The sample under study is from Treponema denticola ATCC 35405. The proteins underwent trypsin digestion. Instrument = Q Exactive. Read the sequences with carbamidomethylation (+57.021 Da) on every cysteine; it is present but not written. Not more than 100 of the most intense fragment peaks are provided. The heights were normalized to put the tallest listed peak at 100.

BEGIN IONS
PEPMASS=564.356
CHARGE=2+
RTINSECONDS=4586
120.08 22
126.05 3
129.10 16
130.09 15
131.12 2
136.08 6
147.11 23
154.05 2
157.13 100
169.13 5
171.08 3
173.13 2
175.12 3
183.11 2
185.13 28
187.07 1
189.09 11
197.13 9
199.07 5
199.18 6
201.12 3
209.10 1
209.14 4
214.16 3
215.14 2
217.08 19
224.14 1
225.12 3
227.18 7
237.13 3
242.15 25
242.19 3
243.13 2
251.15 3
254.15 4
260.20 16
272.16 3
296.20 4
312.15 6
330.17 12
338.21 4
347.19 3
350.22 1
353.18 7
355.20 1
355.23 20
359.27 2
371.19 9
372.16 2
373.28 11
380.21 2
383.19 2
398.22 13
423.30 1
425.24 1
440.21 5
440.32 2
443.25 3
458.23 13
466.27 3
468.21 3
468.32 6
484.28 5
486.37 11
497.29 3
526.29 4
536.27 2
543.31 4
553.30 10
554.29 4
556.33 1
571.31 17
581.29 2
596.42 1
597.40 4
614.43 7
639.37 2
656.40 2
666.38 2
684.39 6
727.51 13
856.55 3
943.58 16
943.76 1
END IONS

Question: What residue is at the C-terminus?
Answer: K, lysine.

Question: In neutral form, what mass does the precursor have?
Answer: 1126.697 Da, which is the difference m/z − 1.00728 multiplied by 2.

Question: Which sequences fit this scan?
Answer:
1) ALSELQLLIK [99%]

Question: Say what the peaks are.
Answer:
129.10 y1-18
130.09 y1-17
147.11 y1
157.13 a2
173.13 int(LS-28)
183.11 int(LS-18)
185.13 b2
189.09 int(SE-28)
199.07 int(SE-18)
199.18 int(LL-28)
201.12 int(LS)
214.16 int(LQ-28)
215.14 int(EL-28)
217.08 int(SE)
225.12 int(EL-18)
227.18 int(LL)
242.15 int(LQ)
242.19 y2-18
243.13 int(EL)
254.15 b3-18
260.20 y2
272.16 b3
312.15 int(LSE-18)
330.17 int(LSE)
353.18 int(ELQ-18)
355.23 int(LQL)
371.19 int(ELQ)
373.28 y3
383.19 b4-18
443.25 int(LSEL)
458.23 int(SELQ)
468.32 int(LQLL)
484.28 int(ELQL)
486.37 y4
597.40 y5-17
614.43 y5
727.51 y6
856.55 y7
943.58 y8

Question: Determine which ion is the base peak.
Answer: The ion a2 gives the peak at m/z 157.13; it corresponds to the first 2 residues (AL), charge 1+, minus CO.

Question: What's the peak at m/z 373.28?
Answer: At m/z 373.28 the ion is y3, which denotes the last 3 residues (LIK), charge 1+.

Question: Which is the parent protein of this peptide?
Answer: Cysteine--tRNA ligase (cysS, Q73RJ6), residues 393 to 402.

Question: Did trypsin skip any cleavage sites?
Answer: None present.